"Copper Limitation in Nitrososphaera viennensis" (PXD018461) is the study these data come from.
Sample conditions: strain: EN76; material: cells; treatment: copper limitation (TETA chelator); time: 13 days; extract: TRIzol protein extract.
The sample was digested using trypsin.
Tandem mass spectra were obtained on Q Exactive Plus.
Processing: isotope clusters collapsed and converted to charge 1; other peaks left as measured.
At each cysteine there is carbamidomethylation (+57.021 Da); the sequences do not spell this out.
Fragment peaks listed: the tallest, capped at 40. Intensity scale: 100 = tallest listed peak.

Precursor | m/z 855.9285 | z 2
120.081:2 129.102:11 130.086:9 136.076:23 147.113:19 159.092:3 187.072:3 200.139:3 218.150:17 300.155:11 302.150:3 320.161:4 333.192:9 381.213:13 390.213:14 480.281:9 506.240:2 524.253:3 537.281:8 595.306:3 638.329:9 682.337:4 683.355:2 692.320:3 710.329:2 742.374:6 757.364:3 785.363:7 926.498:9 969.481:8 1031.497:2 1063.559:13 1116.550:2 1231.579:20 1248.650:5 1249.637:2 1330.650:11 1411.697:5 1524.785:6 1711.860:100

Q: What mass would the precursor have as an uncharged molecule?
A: Applying (m/z − 1.00728) × 2 yields 1709.842 Da.

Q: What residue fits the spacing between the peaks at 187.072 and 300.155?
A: Gap 113.083: leucine or isoleucine (L/I), residue mass 113.084.

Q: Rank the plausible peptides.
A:
* ADLYGQHAIFDVYAK (prob. 0.99)

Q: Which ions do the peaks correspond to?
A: 147.11 = y1 +K | 218.15 = y2 +A | 381.21 = y3 +Y | 480.28 = y4 +V | 595.31 = y5 +D | 742.37 = y6 +F | 926.50 = y8 +AI | 1063.56 = y9 +H | 1248.65 = y11 +GQ | 1411.70 = y12 +Y | 1524.79 = y13 +L | 187.07 = b2 +AD | 300.16 = b3 +L | 785.36 = b7 | 969.48 = b9 +AI | 1116.55 = b10 +F | 1231.58 = b11 +D | 1330.65 = b12 +V | 129.10 = y1-H2O | 130.09 = y1-NH3 | 200.14 = y2-H2O | 757.36 = a7 | 120.08 = F immonium | 136.08 = Y immonium

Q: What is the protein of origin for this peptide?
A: 50S ribosomal protein L3 (rpl3p, A0A060HGI5), residues 93 to 107.

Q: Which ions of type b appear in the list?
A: b2, b3, b7, b9, b10, b11 and b12.